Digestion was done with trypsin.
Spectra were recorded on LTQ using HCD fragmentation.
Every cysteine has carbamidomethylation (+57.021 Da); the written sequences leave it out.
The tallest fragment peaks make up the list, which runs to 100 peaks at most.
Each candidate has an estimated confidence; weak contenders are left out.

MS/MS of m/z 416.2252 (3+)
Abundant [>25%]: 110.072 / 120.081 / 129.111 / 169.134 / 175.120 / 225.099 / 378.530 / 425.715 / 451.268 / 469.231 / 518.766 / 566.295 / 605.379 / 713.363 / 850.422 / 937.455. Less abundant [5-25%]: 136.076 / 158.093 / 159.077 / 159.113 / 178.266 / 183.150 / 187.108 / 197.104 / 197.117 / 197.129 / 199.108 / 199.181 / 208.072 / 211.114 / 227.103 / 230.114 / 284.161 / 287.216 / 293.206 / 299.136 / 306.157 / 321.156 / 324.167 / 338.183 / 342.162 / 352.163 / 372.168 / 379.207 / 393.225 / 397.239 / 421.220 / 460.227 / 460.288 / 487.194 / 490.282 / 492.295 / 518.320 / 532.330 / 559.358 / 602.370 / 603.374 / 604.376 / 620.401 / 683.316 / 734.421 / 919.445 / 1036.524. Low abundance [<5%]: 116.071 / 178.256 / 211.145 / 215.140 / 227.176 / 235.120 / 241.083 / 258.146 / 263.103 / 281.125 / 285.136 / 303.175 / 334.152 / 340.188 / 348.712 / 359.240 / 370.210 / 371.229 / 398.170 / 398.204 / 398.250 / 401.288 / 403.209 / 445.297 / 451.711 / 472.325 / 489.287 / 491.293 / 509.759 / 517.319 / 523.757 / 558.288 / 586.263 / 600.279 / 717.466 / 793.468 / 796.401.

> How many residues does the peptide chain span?
Length: 10 residues.

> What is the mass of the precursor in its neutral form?
A neutral mass of 1245.654 Da follows from (m/z − 1.00728) × 3.

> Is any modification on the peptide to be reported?
No.

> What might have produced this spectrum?
IPVSHFDLYR 99%

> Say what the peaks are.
[(713.363, "y5"), (937.455, "y7"), (169.134, "int(PV-CO)"), (469.231, "y7 2+"), (425.715, "y6 2+"), (566.295, "y4"), (451.268, "y3"), (175.120, "y1"), (225.099, "int(SH)"), (518.766, "y8 2+"), (850.422, "y6"), (378.530, "y9 3+"), (120.081, "Imm-F"), (110.072, "Imm-H"), (197.129, "int(PV)"), (1036.524, "y8"), (158.093, "y1-NH3"), (421.220, "int(PVSH)"), (338.183, "y2"), (284.161, "int(PVS)"), (197.104, "int(SH-CO)"), (187.108, "int(VS)"), (159.113, "int(VS-CO)"), (460.227, "y7-H2O 2+"), (183.150, "a2"), (487.194, "int(SHFD)"), (372.168, "int(SHF)"), (321.156, "y2-NH3"), (919.445, "y7-H2O"), (324.167, "int(VSH)"), (683.316, "int(PVSHFD)"), (306.157, "int(VSH-H2O)"), (136.076, "Imm-Y"), (509.759, "y8-H2O 2+"), (558.288, "y9-H2O 2+"), (211.145, "b2"), (285.136, "int(HF)"), (263.103, "int(FD)"), (796.401, "b7")]